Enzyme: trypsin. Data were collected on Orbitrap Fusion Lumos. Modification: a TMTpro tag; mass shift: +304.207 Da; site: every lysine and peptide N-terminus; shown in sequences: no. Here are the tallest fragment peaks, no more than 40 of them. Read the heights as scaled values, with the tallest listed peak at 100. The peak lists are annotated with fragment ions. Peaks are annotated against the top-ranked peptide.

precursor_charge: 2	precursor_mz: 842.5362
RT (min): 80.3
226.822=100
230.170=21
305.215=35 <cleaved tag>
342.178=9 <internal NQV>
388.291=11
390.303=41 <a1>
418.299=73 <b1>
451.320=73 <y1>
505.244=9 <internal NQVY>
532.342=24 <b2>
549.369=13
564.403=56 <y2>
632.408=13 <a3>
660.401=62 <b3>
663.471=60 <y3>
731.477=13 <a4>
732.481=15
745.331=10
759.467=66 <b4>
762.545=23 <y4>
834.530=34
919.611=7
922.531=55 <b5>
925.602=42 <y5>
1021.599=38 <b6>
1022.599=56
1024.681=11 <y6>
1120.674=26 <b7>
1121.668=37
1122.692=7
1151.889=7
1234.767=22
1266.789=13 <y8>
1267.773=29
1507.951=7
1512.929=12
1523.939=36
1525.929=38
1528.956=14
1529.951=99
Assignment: INQVYVVLK
Probability correct: 0.99
Other contenders: -
Modified residues: only the fixed ones
Calculated monoisotopic mass: 1683.0580 Da
Mass error: -0.1 ppm
Intensity explained: 56%
Cleavages seen: 8 of 8
Stretches of unproven order: none